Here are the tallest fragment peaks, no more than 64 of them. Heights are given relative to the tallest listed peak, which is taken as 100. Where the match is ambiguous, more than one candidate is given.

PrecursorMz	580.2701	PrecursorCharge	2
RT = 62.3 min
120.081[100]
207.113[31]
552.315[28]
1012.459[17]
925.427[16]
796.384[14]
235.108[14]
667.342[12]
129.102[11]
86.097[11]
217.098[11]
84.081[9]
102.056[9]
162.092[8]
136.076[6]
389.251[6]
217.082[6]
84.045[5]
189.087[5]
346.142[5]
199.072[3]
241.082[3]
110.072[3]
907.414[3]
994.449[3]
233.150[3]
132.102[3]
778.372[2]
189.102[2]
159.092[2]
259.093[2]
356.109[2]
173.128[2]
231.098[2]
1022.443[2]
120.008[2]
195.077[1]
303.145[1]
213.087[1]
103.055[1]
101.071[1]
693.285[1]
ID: FSEEDYRTL (0.99)
Mods: none
Formula: C51H74N12O19
Calculated mass: 1158.5193 Da
Cleavages seen: 8 of 8
Protein match: Chromodomain-helicase-DNA-binding protein 4 (CHD4, Q14839)
Residues: 167-175
Order not shown by the fragments: none
Fragment annotation:
120.081[100] Imm-F
207.113[31] a(2)
552.315[28] y(4)
1012.459[17] y(8)
925.427[16] y(7)
796.384[14] y(6)
235.108[14] b(2)
667.342[12] y(5)
129.102[11] unassigned
86.097[11] Imm-L/I
217.098[11] b(2)-H2O
84.081[9] unassigned
102.056[9] Imm-E
162.092[8] unassigned
136.076[6] Imm-Y
389.251[6] y(3)
217.082[6] int SE
84.045[5] Imm-E-H2O
189.087[5] int SE-CO
346.142[5] b(3)-H2O
199.072[3] int SE-H2O
241.082[3] int EE-H2O
110.072[3] unassigned
907.414[3] y(7)-H2O
994.449[3] y(8)-H2O
233.150[3] y(2)
132.102[3] y(1)
778.372[2] y(6)-H2O
189.102[2] unassigned
159.092[2] unassigned
259.093[2] int EE
356.109[2] unassigned
173.128[2] unassigned
231.098[2] int EE-CO
1022.443[2] unassigned
120.008[2] unassigned
195.077[1] unassigned
303.145[1] unassigned
213.087[1] unassigned
103.055[1] unassigned
101.071[1] unassigned
693.285[1] unassigned

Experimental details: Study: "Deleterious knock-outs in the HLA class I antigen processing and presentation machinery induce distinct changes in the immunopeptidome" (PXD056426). Species: Homo sapiens. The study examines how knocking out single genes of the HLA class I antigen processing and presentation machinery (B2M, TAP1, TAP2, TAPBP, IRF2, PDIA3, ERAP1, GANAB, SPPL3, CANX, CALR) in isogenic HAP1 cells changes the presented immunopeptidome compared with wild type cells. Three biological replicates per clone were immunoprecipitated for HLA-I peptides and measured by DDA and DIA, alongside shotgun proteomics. Conditions of this sample: strain: HAP1; material: cultured cells; extract: HLA class I immunopeptides (W6/32 immunoprecipitation). The workflow contained no protease digestion step. Precursors were fragmented using HCD; instrument: Q Exactive HF.